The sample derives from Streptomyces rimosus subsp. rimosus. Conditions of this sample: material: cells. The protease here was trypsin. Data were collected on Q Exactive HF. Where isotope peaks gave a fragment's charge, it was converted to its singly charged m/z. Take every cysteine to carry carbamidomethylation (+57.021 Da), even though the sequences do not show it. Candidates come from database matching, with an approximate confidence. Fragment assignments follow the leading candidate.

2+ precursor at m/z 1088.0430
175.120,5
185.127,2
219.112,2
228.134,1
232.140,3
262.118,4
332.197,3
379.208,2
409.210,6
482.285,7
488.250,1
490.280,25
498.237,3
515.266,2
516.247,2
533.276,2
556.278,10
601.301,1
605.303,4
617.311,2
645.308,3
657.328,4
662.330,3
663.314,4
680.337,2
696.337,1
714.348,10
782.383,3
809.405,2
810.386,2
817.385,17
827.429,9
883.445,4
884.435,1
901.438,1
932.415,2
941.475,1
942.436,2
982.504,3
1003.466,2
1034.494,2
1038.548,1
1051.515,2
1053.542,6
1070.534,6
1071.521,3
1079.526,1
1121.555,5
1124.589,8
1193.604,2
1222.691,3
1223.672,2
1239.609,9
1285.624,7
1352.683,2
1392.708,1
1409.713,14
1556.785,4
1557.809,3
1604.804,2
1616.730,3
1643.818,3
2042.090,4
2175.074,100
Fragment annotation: 175.120 y1, 185.127 b2, 232.140 y2, 332.197 b3, 482.285 y4, 601.301 b6-18, 782.383 y7, 883.445 y8, 982.504 y9, 1051.515 b10, 1053.542 y10, 1079.526 precursor-17^2, 1124.589 y11, 1193.604 b12, 1239.609 y12, 1352.683 y13, 1392.708 y14-17, 1409.713 y14, 1556.785 y15, 1643.818 y16, 2175.074 precursor
Assignment: LAFAESFGLDAAVTNADHLGR (99%)
PTMs: none
Elemental formula: C96H147N27O31
Bonds covered: 15 of 20
Precursor neutral mass: 2174.071 Da
Residues the ladder does not order: L1-A2, A4-E5, N15-D17, H18-L19